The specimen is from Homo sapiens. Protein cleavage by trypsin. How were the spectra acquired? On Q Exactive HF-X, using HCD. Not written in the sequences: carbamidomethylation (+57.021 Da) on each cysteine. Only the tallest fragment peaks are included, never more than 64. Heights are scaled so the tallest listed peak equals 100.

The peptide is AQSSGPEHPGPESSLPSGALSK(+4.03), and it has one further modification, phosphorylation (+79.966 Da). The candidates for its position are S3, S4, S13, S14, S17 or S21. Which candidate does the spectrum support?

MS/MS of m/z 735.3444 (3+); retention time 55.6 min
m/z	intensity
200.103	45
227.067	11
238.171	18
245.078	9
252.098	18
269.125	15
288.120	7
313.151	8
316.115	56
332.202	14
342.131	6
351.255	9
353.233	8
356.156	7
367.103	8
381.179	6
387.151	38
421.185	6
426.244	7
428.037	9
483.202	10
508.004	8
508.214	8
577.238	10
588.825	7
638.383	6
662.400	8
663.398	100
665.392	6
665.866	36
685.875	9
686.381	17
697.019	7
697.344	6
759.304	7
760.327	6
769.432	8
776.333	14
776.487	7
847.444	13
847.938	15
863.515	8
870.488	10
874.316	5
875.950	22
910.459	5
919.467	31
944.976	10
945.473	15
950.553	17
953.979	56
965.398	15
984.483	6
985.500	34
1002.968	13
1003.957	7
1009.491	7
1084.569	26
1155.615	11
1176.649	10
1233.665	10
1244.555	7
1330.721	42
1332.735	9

The peptide is AQS(+79.97)SGPEHPGPESSLPSGALSK(+4.03); the site is S3. b3 at 367.103 and y19++ at 919.467 will fit S3 but will not fit S4. The modification must be on S3, not on S13, to fit y14++ at 665.866, y19++ at 919.467 and y14 at 1330.721. On the basis of y14++ at 665.866, y19++ at 919.467 and y14 at 1330.721, the site that fits is S3, not S14.

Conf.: 0.90
Alternatives: AQSS(+79.97)GPEHPGPESSLPSGALSK(+4.03) (prob. 0.05)
Peak assignments (top candidate):
238.171 → y2
351.255 → y3
663.398 → y7
332.202 → y7++
776.487 → y8
863.515 → y9
950.553 → y10
1176.649 → y12
588.825 → y12++
1233.665 → y13
1330.721 → y14
665.866 → y14++
847.444 → y17++
875.950 → y18++
919.467 → y19++
1002.968 → y20++
200.103 → b2
367.103 → b3
874.316 → b8
910.459 → y19-H2O++
953.979 → y20-H3PO4++
269.125 → b3-H3PO4
356.156 → b4-H3PO4
776.333 → b8-H3PO4
313.151 → internal-PSGA
381.179 → internal-PGPE
421.185 → internal-GPEH
847.938 → y17++ M+1